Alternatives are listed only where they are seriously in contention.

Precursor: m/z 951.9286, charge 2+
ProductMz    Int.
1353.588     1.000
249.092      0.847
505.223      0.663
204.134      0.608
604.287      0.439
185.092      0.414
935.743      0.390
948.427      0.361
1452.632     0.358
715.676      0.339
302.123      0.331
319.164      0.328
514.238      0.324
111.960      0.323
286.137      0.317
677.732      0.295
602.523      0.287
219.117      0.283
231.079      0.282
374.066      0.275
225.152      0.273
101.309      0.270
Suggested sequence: TTTM(+15.99)VFC(+57.02)EAEIVDADGK (90%)
Elemental formula: C79H127N19O31S2
Theoretical neutral mass: 1901.8387 Da
Precursor mass error: +2.1 ppm
Bond coverage: 5 of 16
Taxon: Cupriavidus necator
Fragment ions:
185.092,b2-18
204.134,y2
231.079,internal TM(+15.99)-18
249.092,internal TM(+15.99)
286.137,b3-18
319.164,y3
505.223,y5
604.287,y6
1353.588,y12

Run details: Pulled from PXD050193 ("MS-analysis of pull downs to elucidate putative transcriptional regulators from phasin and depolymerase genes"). The sample was taken from Cupriavidus necator H16. Experimental condition: strain: Re2058/pCB113 (derived from H16); material: promoter pull-down eluate from crude protein extract; medium: mineral salts medium with canola oil and urea; treatment: promoter DNA pull-down. The sample was digested using trypsin. Analysis was carried out on Q Exactive HF. Note that fragments of known charge are reported as if singly charged.